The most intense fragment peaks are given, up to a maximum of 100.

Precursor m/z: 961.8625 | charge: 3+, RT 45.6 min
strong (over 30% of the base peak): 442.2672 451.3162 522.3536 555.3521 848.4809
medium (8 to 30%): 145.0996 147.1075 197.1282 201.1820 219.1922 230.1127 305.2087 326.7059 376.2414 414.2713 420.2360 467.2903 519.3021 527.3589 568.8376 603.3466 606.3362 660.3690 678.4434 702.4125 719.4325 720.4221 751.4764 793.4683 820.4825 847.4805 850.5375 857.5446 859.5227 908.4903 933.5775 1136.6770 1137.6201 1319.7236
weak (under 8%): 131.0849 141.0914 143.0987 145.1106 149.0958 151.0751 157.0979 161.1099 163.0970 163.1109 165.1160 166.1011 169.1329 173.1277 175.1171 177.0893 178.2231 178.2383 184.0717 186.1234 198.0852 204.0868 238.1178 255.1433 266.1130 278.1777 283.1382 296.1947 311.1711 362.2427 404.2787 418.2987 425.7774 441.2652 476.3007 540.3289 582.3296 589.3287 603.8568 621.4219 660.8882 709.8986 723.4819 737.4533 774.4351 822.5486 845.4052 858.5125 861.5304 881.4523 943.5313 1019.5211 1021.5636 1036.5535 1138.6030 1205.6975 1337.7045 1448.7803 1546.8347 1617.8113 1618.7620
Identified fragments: GV internal 157.0979, PV-CO internal 169.1329, S(-h2o)N internal 184.0717, PV internal 197.1282, TQ internal 230.1127, b2 2+ 278.1777, S(-h2o)NV internal 283.1382, PVV internal 296.1947, whole tag 305.2087, b3 2+ 326.7059, b4 2+ 376.2414, a1 414.2713, b5 2+ 425.7774, b1 442.2672, y1 451.3162, b6-H2O 2+ 467.2903, b6 2+ 476.3007, y2 522.3536, a2 527.3589, b7 2+ 540.3289, b2 555.3521, b8 2+ 568.8376, b9 2+ 603.3466, y3 621.4219, b10 2+ 660.3690, y4 678.4434, b11 2+ 709.8986, a4 723.4819, b4 751.4764, y5 793.4683, a5 822.5486, b5 850.5375, y6 908.4903, b6-H2O 933.5775, y7-NH3 1019.5211, y7 1036.5535, b8 1136.6770, y8 1137.6201, b9 1205.6975, b10 1319.7236, y10 1337.7045, y11-NH3 1448.7803, b12 1546.8347
Best match: (itraq8)-HIPVVTQGS(-h2o)NVQSLTQDDGVAK(itraq8) - 90%
Monoisotopic mass: 2882.5711 Da; Share of listed intensity explained: 58%; Bonds covered: 20 of 21; Protein match: Complement C3 (C3, Q2UVX4); Taxon: Bos taurus; Residues the ladder does not order: S13-L14

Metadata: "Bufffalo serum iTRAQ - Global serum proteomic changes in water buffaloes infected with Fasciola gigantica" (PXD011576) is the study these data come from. The sample was taken from Bos taurus. Peptides were produced with trypsin as the protease. Instrument = LTQ Orbitrap; fragmentation = HCD.